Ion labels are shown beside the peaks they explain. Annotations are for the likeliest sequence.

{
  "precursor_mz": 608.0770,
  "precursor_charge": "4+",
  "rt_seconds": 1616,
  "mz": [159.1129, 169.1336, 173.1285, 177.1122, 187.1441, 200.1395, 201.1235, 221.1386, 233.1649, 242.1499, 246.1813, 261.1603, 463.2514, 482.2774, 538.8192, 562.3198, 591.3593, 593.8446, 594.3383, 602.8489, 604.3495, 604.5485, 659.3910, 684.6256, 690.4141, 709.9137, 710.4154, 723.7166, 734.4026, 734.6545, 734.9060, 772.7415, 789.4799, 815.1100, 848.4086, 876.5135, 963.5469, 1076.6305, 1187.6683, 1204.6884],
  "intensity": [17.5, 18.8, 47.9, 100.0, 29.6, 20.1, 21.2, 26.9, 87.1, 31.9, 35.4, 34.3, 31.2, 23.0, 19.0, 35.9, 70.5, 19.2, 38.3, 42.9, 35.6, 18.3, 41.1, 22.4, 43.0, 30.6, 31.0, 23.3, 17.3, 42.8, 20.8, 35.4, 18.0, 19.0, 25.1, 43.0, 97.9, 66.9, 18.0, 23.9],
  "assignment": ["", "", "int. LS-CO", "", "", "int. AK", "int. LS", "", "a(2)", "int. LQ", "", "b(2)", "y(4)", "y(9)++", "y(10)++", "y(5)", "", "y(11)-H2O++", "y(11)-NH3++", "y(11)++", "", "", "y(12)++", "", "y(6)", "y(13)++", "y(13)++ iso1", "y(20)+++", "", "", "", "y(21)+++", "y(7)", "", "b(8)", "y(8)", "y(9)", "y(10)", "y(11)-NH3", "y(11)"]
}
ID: IFAKGNC[Carbamidomethyl]GYTLQLSSVKVTNTK (99%)
Mods: carbamidomethylation on C7
Elemental formula: C107H177N29O33S
Monoisotopic mass: 2428.2784 Da
Mass error: +0.2 ppm
Matched intensity: 67%
Backbone bonds with an ion: 13 of 21
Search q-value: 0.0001

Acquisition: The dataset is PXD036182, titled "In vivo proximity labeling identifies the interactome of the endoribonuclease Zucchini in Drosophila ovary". Species sampled: Drosophila melanogaster. Sample conditions: material: ovary; genotype: transgenic Zucchini-TurboID; treatment: bait: Zucchini-TurboID; extract: streptavidin-enriched biotinylated peptides. The peptides come from proteins digested with trypsin. Instrument = Orbitrap Eclipse; fragmentation = HCD.